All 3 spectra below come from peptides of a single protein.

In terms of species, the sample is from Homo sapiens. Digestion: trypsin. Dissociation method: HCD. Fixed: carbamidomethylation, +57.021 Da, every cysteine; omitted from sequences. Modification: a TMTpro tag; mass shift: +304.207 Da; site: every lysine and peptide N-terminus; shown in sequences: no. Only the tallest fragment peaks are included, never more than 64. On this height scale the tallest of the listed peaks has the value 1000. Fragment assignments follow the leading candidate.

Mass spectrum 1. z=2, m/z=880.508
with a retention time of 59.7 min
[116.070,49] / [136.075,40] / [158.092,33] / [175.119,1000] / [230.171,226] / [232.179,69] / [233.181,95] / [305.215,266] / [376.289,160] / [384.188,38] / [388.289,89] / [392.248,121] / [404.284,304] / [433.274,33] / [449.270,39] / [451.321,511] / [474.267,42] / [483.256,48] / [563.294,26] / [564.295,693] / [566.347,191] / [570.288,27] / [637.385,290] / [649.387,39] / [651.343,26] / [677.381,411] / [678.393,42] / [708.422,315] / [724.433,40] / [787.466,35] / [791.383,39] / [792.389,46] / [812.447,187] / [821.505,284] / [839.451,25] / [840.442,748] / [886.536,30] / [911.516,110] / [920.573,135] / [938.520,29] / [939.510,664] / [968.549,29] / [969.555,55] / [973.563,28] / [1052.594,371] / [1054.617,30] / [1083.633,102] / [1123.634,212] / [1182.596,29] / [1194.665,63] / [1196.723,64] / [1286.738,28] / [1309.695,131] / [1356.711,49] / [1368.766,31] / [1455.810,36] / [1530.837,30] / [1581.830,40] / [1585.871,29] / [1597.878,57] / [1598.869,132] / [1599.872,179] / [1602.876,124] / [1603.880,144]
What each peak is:
- 136.075: immonium Y
- 305.215: intact tag
- 392.248: b1
- 449.270: b2
- 451.321: y1
- 564.295: b3
- 566.347: y2
- 637.385: y3
- 649.387: a4
- 677.381: b4
- 708.422: y4
- 812.447: a5
- 821.505: y5
- 840.442: b5
- 911.516: a6
- 920.573: y6
- 939.510: b6
- 1052.594: b7
- 1083.633: y7
- 1123.634: b8
- 1194.665: b9
- 1196.723: y8
- 1309.695: b10
- 1368.766: y10
Assignment: SGDLYVLAADK, probability 99%

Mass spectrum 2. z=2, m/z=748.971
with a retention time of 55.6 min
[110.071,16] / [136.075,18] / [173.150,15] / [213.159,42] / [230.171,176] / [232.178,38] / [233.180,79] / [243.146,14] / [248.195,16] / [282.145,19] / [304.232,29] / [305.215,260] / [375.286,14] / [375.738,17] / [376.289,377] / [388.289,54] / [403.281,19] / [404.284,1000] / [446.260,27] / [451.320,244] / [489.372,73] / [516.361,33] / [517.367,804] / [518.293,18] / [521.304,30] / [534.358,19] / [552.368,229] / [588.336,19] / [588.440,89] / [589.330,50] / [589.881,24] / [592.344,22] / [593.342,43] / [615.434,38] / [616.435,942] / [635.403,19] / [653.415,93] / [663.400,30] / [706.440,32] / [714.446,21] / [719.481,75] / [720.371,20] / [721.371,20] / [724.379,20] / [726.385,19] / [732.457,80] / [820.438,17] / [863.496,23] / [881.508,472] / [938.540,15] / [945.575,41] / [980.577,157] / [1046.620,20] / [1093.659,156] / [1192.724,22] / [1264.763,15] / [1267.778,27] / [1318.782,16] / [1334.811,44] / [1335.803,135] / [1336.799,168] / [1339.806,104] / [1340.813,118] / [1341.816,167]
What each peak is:
- 213.159: internal IV
- 305.215: intact tag
- 375.738: y4++
- 376.289: a1
- 404.284: b1
- 451.320: y1
- 489.372: a2
- 517.367: b2
- 534.358: y2-H2O
- 552.368: y2
- 588.440: a3
- 616.435: b3
- 635.403: y3-H2O
- 653.415: y3
- 732.457: y4-H2O
- 863.496: y5-H2O
- 881.508: y5
- 945.575: b6
- 980.577: y6
- 1046.620: b7
- 1093.659: y7
Assignment: VIVMPTTK, probability 99%

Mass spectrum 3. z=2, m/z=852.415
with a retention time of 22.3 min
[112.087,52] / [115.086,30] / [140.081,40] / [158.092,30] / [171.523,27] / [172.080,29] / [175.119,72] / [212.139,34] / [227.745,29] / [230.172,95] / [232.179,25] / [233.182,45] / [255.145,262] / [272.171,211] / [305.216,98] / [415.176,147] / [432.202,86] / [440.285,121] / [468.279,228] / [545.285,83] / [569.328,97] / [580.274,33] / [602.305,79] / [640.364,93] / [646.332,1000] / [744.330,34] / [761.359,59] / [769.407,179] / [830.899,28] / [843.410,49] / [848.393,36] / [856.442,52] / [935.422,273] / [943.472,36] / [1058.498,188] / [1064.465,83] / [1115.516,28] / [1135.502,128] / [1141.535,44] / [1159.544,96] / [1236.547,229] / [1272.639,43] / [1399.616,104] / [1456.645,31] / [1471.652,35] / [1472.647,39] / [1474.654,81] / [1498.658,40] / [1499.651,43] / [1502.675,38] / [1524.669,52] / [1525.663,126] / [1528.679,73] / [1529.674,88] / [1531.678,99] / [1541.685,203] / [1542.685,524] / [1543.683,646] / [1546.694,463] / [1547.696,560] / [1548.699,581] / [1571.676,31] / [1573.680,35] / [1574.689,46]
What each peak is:
- 112.087: immonium R-NH3
- 158.092: y1-NH3
- 175.119: y1
- 255.145: y2-NH3
- 272.171: y2
- 305.216: intact tag
- 415.176: y3-NH3
- 432.202: y3
- 440.285: a1
- 468.279: b1
- 545.285: y4
- 569.328: b2
- 640.364: b3
- 646.332: y5
- 744.330: y6-NH3
- 761.359: y6
- 769.407: b4
- 843.410: precursor-H2O++
- 848.393: y7
- 856.442: b5
- 935.422: y8
- 943.472: b6
- 1058.498: b7
- 1064.465: y9
- 1135.502: y10
- 1141.535: b8-H2O
- 1159.544: b8
- 1236.547: y11
- 1272.639: b9
Assignment: YTAESSDTLCPR, probability 99%

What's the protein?
Isoleucine--tRNA ligase, mitochondrial (IARS2, Q9NSE4).

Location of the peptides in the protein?
SGDLYVLAADK (326-336), VIVMPTTK (977-984), YTAESSDTLCPR (993-1004).

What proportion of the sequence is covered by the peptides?
covered=31; length=1012 residues; coverage=3%